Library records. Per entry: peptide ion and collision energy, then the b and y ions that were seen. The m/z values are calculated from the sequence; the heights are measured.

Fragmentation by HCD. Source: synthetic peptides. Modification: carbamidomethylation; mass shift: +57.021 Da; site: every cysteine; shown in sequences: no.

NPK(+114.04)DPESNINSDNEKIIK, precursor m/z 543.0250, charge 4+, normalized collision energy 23
(147.113 5%) y1
(212.103 3%) b2
(260.197 2%) y2
(285.138 5%) b4++
(372.734 3%) y6++
(373.281 1%) y3
(391.887 5%) y10+++
(398.185 18%) b6++
(429.902 4%) y11+++
(430.248 5%) y7++
(441.701 8%) b7++
(454.241 4%) b3
(458.912 16%) y12+++
(473.764 13%) y8++
(498.723 6%) b8++
(530.785 100%) y9++
(534.277 76%) y14+++
(555.265 8%) b9++
(569.268 21%) b4
(572.620 9%) y15+++
(587.327 40%) y10++
(644.349 34%) y11++
(653.332 16%) y16+++
(666.321 1%) b5
(685.683 28%) y17+++
(687.865 73%) y12++
(752.386 3%) y13++
(795.363 6%) b6
(800.912 9%) y14++
(859.488 1%) y7
(882.395 4%) b7
(946.520 3%) y8
(955.448 2%) b16++
(996.438 3%) b8
(1060.563 2%) y9

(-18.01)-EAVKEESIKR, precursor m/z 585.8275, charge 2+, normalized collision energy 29
(175.119 77%) y1
(183.076 2%) b2
(282.145 3%) b3
(303.214 16%) y2
(381.211 3%) y6++
(410.240 8%) b4
(416.298 8%) y3
(445.259 100%) y7++
(494.793 39%) y8++
(503.330 42%) y4
(530.311 2%) y9++
(539.282 40%) b5
(632.373 76%) y5
(668.325 15%) b6
(755.357 2%) b7
(761.415 91%) y6
(868.441 5%) b8
(889.510 19%) y7
(988.579 1%) y8
(996.536 17%) b9

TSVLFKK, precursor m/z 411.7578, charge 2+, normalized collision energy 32
(147.113 27%) y1
(189.087 60%) b2
(268.184 1%) y4++
(275.208 58%) y2
(288.155 12%) b3
(317.718 7%) y5++
(361.234 12%) y6++
(401.239 3%) b4
(422.276 65%) y3
(535.360 100%) y4
(634.429 72%) y5
(721.461 48%) y6

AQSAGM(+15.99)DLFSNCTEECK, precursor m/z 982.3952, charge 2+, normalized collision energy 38
(147.113 16%) y1
(200.103 87%) b2
(287.135 38%) b3
(307.143 100%) y2
(436.186 34%) y3
(565.229 40%) y4
(666.276 44%) y5
(677.256 6%) b7
(826.307 40%) y6
(940.350 32%) y7
(1027.382 72%) y8
(1174.450 50%) y9
(1287.534 13%) y10
(1402.561 10%) y11

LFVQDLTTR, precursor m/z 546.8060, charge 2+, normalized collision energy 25
(175.119 2%) y1
(261.160 100%) b2
(276.167 4%) y2
(360.228 15%) b3
(367.196 5%) y6++
(377.214 12%) y3
(416.730 35%) y7++
(488.287 3%) b4
(490.264 12%) y8++
(490.298 11%) y4
(603.314 3%) b5
(605.325 37%) y5
(733.384 63%) y6
(832.452 85%) y7
(979.521 9%) y8

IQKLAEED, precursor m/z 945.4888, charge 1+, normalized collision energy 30
(242.150 96%) b2
(263.087 10%) y2
(370.245 32%) b3
(392.130 7%) y3
(483.329 100%) b4
(554.366 46%) b5
(683.409 43%) b6
(704.346 71%) y6
(812.451 30%) b7
(832.405 8%) y7